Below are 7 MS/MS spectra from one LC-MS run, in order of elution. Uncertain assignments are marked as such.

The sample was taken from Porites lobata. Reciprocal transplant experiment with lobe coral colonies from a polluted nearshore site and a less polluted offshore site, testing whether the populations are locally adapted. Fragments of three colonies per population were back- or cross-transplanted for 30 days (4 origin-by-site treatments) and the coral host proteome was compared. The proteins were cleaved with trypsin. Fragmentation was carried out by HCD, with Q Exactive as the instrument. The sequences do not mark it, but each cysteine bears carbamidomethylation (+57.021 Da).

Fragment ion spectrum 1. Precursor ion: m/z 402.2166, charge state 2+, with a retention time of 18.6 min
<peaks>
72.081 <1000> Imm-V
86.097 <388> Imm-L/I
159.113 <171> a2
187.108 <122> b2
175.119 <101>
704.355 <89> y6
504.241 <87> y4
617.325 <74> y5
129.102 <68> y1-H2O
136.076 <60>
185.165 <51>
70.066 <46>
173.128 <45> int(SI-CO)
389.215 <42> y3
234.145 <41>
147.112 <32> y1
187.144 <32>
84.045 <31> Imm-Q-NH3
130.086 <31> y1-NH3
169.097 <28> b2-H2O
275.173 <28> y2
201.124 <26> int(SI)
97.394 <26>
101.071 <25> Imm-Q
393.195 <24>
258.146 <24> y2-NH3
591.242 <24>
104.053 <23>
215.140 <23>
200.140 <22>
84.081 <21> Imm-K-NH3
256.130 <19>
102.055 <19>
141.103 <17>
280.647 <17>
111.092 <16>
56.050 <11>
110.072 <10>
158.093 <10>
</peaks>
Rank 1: VSIDNQK
Probability: 0.95
Measured neutral mass: 802.419 Da

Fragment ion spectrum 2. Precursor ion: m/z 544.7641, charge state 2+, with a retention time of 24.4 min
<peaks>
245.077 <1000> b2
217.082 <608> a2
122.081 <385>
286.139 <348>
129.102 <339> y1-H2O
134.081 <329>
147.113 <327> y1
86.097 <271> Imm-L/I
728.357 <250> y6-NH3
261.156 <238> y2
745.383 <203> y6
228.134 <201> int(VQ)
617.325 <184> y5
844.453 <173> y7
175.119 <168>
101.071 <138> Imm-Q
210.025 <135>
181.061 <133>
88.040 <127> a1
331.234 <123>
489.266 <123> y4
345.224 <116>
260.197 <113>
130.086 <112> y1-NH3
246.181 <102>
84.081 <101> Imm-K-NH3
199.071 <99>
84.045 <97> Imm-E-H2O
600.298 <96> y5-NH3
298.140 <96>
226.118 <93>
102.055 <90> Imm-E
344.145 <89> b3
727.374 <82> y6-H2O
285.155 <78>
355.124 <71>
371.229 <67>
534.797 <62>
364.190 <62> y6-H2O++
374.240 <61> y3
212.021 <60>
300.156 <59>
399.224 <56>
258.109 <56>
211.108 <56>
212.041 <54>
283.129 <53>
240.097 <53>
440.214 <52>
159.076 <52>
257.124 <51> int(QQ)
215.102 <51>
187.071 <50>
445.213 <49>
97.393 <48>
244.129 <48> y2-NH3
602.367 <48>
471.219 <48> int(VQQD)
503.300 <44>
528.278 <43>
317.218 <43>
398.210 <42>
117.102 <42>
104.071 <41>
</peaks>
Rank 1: DEVQQDINK
Probability: 0.99
Protein's organism: Porites lobata
Measured neutral mass: 1087.514 Da

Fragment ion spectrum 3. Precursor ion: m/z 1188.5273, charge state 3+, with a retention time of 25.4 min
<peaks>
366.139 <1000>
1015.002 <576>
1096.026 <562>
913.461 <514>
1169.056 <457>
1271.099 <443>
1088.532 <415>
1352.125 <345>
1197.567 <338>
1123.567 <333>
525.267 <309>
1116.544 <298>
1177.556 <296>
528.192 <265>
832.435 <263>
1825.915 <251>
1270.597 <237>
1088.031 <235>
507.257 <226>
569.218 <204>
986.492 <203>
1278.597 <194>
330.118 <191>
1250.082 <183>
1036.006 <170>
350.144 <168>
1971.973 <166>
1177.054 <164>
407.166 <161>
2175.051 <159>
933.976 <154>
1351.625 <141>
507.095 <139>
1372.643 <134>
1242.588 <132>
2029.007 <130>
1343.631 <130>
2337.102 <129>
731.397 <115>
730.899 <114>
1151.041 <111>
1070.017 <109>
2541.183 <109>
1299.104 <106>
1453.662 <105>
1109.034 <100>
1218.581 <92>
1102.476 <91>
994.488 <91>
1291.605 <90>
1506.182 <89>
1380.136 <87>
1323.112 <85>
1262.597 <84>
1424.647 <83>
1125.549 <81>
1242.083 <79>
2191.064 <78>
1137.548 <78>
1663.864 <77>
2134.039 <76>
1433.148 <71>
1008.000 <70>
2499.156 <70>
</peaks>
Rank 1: no peptide assigned
Measured neutral mass: 3562.560 Da

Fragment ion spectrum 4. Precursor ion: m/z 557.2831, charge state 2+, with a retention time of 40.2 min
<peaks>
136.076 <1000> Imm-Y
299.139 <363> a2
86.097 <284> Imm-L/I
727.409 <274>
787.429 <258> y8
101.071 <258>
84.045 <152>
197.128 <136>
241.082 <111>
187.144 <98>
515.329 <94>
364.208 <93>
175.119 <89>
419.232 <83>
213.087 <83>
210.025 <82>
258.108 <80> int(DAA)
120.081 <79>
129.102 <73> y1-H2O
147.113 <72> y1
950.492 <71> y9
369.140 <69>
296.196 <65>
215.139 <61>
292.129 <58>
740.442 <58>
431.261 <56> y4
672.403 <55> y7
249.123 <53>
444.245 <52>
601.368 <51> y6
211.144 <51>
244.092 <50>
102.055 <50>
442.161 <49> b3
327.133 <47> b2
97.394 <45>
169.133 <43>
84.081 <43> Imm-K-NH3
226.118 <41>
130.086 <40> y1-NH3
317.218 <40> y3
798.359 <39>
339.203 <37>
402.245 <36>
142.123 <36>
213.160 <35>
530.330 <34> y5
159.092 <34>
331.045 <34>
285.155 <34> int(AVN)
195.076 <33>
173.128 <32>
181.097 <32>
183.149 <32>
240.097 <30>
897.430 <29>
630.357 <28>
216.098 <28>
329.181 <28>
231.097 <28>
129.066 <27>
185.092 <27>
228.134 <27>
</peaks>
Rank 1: YYDAAVNGIK
Probability: 0.99
Measured neutral mass: 1112.552 Da

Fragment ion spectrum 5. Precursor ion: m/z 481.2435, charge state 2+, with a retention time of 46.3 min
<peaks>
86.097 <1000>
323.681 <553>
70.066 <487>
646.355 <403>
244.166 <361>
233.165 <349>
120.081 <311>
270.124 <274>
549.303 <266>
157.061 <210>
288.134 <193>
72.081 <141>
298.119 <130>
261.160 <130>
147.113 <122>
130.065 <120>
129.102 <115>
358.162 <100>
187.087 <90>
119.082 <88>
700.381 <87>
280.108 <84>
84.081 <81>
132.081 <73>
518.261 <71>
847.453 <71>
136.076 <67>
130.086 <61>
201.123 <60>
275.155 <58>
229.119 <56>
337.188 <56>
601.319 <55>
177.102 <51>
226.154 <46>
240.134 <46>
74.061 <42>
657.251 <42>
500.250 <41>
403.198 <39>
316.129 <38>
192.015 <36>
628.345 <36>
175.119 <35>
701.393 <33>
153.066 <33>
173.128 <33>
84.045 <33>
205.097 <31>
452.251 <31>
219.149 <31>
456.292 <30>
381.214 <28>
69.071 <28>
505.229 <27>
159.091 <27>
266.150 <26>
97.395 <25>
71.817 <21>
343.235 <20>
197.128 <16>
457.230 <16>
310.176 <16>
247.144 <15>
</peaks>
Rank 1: no reliable match
Measured neutral mass: 960.472 Da

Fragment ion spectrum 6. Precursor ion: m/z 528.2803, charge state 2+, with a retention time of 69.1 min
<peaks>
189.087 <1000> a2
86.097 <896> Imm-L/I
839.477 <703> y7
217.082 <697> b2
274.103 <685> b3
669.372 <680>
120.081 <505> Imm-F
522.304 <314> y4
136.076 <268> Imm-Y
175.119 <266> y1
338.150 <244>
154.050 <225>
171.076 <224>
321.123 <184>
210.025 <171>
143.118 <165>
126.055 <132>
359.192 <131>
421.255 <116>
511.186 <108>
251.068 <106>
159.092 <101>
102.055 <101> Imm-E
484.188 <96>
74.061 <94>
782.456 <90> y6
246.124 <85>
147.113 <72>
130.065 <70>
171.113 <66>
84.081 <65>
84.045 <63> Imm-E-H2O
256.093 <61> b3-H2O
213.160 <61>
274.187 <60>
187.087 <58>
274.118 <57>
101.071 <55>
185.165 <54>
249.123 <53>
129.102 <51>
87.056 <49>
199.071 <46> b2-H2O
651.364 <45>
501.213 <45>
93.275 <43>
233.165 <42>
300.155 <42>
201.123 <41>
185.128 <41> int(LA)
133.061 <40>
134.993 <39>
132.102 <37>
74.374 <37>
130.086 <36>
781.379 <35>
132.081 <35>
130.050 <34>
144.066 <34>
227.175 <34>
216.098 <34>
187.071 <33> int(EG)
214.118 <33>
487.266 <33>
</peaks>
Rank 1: SEGFLALYR
Probability: 0.15
Runners-up: SEGLFALYR (0.15); another sequence or form (0.70)
The order of two neighbouring residues is in doubt.
Measured neutral mass: 1054.546 Da

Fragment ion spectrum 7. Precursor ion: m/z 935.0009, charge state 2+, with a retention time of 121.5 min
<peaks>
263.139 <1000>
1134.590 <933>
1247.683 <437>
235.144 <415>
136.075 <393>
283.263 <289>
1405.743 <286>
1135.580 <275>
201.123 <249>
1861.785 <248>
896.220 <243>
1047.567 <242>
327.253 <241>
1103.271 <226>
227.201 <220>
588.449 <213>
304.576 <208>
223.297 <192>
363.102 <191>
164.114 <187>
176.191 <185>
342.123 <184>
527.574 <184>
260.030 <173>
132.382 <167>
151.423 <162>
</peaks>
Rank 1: not identified
Measured neutral mass: 1867.987 Da